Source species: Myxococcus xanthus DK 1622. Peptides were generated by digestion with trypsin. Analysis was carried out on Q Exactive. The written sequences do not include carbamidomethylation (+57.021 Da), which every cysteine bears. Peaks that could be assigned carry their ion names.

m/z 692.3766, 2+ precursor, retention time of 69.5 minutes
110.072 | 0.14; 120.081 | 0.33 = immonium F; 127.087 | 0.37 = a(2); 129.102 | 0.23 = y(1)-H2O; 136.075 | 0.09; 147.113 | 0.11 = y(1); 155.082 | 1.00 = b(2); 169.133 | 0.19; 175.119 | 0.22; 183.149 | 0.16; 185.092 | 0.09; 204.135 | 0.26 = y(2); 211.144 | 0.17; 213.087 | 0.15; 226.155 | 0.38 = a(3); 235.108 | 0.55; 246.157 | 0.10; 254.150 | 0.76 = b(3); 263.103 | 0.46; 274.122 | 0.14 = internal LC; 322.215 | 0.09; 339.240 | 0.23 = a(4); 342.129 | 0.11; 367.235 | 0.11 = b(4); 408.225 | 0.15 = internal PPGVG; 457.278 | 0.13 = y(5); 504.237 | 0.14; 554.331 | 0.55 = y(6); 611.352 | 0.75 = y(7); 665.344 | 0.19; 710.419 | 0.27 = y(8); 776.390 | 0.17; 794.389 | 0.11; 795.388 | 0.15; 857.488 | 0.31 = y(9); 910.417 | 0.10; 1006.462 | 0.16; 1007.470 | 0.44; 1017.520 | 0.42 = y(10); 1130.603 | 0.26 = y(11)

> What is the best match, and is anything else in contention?
GPVLCFVGPPGVGK [0.99]

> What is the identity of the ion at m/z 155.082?
m/z 155.082 is assigned as b(2), that is, the first 2 residues (GP), charge 1+.

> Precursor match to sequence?
The m/z should be 692.3763 in theory, so the error is +0.4 ppm.

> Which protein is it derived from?
Lon protease 1 (lon1, P36773), residues 361 to 374; number of other genes with the same peptide: 1.

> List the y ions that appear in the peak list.
y1, y2, y5, y6, y7, y8, y9, y10 and y11.